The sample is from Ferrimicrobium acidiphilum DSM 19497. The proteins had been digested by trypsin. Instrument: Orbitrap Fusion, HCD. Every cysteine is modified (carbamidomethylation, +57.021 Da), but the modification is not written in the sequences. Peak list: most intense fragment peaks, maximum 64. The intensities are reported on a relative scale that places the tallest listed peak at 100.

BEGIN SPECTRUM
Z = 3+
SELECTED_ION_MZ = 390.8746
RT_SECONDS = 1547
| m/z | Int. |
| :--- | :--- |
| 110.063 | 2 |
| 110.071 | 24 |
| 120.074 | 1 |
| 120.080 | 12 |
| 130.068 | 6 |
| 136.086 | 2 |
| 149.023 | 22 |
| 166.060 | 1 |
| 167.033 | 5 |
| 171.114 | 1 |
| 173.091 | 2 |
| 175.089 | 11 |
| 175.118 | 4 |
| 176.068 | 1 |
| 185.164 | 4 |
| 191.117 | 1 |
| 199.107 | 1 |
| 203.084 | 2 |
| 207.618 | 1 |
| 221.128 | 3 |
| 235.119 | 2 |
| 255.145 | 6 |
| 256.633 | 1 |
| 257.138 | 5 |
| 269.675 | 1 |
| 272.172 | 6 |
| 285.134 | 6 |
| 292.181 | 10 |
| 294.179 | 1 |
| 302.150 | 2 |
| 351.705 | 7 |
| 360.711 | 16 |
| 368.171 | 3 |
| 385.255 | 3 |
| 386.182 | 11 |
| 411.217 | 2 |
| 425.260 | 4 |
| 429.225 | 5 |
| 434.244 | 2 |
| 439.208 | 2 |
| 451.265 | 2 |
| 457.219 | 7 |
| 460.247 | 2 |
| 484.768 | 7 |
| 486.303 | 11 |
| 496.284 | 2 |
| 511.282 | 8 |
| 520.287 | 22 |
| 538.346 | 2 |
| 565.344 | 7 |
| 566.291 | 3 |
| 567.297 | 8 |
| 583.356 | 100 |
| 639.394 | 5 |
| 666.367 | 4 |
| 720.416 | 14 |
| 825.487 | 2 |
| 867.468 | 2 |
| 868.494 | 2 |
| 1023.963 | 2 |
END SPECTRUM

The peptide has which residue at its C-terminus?
Residue: arginine (R).

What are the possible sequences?
MATFHPTLPR
Certainty: near certain, 99%
Lower-ranked matches: none found

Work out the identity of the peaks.
imm H (110.071) | imm F (120.080) | int(PT-CO) (171.114) | int(AT) (173.091) | a2 (175.089) | y1 (175.118) | int(PT) (199.107) | b2 (203.084) | int(HP) (235.119) | y2-NH3 (255.145) | int(FH-CO) (257.138) | y2 (272.172) | int(FH) (285.134) | y5++ (292.181) | y6-H2O++ (351.705) | y6++ (360.711) | int(TFH-H2O) (368.171) | y3 (385.255) | int(TFH) (386.182) | y7++ (434.244) | int(ATFH) (457.219) | y8++ (484.768) | y4 (486.303) | y9-H2O++ (511.282) | y9++ (520.287) | y5-H2O (565.344) | y5 (583.356) | y6 (720.416)

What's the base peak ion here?
Peak at m/z 583.356, assigned y5: the last 5 residues (PTLPR), charge 1+.